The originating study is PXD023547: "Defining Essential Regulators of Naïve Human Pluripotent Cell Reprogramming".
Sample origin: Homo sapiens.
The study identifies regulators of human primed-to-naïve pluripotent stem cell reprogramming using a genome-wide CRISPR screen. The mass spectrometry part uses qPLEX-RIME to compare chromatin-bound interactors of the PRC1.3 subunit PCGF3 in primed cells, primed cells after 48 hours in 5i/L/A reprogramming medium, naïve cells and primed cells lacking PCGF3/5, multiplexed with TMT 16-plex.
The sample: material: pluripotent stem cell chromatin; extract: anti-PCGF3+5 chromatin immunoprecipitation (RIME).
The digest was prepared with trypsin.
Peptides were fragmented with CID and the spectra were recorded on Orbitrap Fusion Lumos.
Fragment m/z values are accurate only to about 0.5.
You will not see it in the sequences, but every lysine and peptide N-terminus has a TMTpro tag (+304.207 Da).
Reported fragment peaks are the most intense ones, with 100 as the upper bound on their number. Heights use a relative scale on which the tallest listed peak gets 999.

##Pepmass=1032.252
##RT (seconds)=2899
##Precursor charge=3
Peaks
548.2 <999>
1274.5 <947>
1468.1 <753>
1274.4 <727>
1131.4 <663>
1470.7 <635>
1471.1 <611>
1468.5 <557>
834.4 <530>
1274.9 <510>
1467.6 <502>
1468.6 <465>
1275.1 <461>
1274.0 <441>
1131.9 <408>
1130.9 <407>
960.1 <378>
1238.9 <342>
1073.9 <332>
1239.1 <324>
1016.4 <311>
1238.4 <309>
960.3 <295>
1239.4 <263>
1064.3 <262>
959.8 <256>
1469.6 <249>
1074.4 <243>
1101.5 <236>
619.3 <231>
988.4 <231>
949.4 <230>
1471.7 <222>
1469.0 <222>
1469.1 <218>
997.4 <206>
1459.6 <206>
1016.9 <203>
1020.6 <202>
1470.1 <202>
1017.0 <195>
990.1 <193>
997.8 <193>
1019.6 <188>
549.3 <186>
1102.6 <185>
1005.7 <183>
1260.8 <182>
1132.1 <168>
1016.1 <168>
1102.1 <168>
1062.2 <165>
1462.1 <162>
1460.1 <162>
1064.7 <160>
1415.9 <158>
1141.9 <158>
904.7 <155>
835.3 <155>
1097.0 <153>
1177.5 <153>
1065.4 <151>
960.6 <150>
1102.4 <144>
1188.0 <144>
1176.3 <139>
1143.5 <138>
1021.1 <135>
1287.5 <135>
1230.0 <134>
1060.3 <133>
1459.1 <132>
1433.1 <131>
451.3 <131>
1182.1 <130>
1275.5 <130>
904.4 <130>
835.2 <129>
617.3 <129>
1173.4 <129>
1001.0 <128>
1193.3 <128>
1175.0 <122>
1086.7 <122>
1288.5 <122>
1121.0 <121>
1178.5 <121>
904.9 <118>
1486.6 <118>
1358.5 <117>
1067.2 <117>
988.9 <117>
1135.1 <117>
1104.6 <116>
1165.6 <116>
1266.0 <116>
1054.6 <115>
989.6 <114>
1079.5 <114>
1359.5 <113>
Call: PSQSANVLGEAQKLNDSQAPK (very strong, 99%)
PTMs: only the fixed ones; Bonds covered: 11 of 20; From protein: Immunoglobulin G-binding protein A (spa, P38507); Position in protein: 72-92; Organism: Staphylococcus aureus; Neutral mass: 3093.734 Da; Peptide ends: one end was not made by the enzyme; Order not shown by the fragments: P1-Q3, S4-V7, G9-E10, A11-K13, S17-Q18
Fragment annotation: y2 = 548.2, b19^2 = 1274.5, b16^2 = 1131.4, y5 = 834.4, b13^2 = 960.1, b18^2 = 1238.9, b15^2 = 1073.9, b14^2 = 1016.4, b8 = 1101.5, y3 = 619.3, b7 = 988.4, y6 = 949.4, y13^2 = 997.8, y2 iso1 = 549.3, y11^2 = 904.7, y1 = 451.3, b3 = 617.3